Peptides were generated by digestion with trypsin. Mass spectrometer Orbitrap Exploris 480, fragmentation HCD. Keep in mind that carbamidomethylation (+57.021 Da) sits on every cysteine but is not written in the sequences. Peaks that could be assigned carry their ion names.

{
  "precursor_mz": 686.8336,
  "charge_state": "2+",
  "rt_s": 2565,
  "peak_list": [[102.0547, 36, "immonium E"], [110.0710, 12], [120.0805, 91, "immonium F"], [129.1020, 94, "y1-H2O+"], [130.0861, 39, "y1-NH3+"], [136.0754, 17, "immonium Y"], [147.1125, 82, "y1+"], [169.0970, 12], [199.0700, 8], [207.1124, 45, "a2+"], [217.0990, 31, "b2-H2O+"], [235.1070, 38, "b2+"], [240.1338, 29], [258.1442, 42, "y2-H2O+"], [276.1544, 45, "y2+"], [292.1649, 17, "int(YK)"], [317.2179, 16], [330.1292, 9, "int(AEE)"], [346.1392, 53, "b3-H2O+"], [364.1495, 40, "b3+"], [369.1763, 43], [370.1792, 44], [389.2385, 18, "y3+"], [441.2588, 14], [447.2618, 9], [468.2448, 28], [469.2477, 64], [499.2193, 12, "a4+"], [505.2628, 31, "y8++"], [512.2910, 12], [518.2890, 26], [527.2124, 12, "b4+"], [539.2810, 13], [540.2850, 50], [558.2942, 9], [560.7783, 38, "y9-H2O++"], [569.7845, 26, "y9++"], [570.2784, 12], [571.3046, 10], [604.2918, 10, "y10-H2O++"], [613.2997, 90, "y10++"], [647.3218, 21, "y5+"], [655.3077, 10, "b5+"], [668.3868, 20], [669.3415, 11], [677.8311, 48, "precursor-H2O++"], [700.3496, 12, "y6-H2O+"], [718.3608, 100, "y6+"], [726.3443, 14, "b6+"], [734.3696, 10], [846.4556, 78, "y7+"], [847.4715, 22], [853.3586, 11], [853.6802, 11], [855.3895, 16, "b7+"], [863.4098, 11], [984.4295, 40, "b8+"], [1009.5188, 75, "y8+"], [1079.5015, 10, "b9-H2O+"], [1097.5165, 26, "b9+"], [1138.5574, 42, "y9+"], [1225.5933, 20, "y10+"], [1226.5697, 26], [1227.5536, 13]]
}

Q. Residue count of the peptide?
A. It has 11 residues.

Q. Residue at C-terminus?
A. Lysine, i.e. K.

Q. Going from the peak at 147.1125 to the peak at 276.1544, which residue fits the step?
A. For a gap of 129.0419, the match is glutamate (E), with residue mass 129.0426.

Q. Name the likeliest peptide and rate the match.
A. FSEYKAEEIEK
Match confidence: 0.99

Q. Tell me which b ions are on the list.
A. b2, b3, b4, b5, b6, b7, b8 and b9.

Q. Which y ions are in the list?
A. y1, y2, y3, y5, y6, y7, y8, y9 and y10.